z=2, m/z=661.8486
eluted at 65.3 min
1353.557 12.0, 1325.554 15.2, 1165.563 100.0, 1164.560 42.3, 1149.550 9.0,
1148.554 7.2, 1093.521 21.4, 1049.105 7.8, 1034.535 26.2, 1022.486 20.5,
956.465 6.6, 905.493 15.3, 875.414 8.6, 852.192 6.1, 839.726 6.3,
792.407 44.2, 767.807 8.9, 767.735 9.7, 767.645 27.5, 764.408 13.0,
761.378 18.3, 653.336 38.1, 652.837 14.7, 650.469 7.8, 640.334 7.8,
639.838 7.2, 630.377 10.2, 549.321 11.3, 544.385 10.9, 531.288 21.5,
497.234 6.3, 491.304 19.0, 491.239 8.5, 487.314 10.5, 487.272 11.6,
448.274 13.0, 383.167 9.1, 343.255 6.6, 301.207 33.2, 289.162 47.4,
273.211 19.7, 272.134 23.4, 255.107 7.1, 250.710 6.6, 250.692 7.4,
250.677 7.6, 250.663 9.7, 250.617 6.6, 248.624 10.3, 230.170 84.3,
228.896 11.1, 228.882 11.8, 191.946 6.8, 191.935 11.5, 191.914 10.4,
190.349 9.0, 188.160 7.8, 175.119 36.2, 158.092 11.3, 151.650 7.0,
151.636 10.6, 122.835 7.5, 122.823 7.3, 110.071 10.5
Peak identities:
y1: 175.12
y2: 289.16
y4: 531.29
y7: 875.41
y8: 1022.49
b1: 301.21
b2: 448.27
b3: 549.32
b5: 792.41
b6: 905.49
b7: 1034.54
y1-NH3: 158.09
y2-NH3: 272.13
a1: 273.21
a5: 764.41
precursor-H2O++: 652.84
precursor-NH3++: 653.34
intact tag: 230.17
Candidate sequences:
1. (tmt)-AFTNEIENR (confidence 0.99)
Chemical formula: C54[13C]4H92N15[15N]O19; Error: -0.2 ppm; Intensity explained: 45%; Observed mass: 1321.683 Da; Residues the ladder does not order: N4-E5

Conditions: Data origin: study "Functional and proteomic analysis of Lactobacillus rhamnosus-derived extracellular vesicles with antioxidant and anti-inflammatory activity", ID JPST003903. The specimen is from Lacticaseibacillus rhamnosus. Recorded for this sample: strain: BS-Pro-8 (KCTC 15876BP); material: bacterial vesicles (extracellular vesicles and cell-derived vesicles, pooled); method: TMT 6-plex, nano-LC C18, Orbitrap Exploris 480; tmt channels: extracellular vesicles and cell-derived vesicles. Protease for the digest: trypsin. Fragmentation was carried out by HCD.